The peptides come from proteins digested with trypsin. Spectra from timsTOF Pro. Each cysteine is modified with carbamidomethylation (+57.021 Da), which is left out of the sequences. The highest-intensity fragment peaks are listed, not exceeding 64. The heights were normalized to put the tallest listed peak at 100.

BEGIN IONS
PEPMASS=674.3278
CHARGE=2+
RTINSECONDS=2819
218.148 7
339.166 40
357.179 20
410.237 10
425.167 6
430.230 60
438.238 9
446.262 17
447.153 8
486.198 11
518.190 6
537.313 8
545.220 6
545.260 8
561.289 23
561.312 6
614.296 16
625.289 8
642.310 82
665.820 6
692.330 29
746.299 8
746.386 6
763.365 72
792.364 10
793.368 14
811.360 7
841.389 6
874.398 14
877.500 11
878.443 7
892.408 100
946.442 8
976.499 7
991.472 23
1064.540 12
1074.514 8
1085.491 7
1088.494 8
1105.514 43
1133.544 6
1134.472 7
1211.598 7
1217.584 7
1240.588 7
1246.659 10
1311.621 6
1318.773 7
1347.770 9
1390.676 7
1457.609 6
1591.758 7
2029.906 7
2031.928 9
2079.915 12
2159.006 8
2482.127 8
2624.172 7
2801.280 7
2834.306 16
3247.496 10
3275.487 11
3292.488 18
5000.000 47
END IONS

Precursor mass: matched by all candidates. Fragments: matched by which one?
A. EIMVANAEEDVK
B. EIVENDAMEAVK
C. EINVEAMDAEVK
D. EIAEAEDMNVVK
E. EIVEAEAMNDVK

Which one? C, EINVEAMDAEVK. Number of matched b and y ions: 1 for A, 3 for B, 8 for C, 1 for D and 2 for E.

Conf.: 99%
Peak annotations: {"446.262": "y4", "561.289": "y5", "692.330": "y6", "763.365": "y7", "892.408": "y8", "991.472": "y9", "1105.514": "y10", "357.179": "b3", "874.398": "y8-H2O", "1088.494": "y10-NH3", "339.166": "b3-H2O", "438.238": "b4-H2O", "665.820": "prec-NH3²⁺", "447.153": "EAMD internal"}